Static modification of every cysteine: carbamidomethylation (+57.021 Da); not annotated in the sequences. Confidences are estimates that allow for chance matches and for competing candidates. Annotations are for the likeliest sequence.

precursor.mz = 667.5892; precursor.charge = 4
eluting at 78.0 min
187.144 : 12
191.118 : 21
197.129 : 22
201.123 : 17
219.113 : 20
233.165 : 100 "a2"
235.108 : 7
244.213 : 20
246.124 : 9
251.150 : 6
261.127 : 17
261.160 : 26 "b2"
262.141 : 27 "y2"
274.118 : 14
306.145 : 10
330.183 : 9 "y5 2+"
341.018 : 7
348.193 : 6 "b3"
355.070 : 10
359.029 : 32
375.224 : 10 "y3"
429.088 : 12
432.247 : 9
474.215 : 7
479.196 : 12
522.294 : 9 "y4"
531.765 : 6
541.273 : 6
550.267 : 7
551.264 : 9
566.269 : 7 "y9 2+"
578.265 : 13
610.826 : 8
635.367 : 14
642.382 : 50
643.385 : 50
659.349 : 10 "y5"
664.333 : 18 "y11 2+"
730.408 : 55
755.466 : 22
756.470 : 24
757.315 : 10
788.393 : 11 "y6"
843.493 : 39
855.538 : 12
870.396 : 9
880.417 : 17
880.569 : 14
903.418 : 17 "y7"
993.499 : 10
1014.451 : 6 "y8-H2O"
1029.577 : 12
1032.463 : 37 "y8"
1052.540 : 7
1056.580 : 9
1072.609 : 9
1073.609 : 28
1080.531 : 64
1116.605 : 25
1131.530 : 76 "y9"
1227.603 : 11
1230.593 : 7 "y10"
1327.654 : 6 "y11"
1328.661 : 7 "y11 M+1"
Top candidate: LFSLTDIHLEGNPVVEDEHFIDK
Confidence: very strong, 99%
Mods: none
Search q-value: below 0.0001
Protein match: Leucine-rich repeat containing protein (EHI_134680, C4M017)
Protein's organism: Entamoeba histolytica
Measured neutral mass: 2666.328 Da

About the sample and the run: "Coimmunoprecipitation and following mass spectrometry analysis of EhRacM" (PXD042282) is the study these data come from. Sample source (organism): Entamoeba histolytica HM-1:IMSS. Conditions of this sample: strain: HM-1:IMSS; material: trophozoites; genotype: HA-EhRacM overexpression; treatment: DSP crosslinking; medium: BIS medium; extract: anti-HA co-immunoprecipitation eluate. Digestion enzyme: trypsin. Instrument | Orbitrap Fusion Lumos.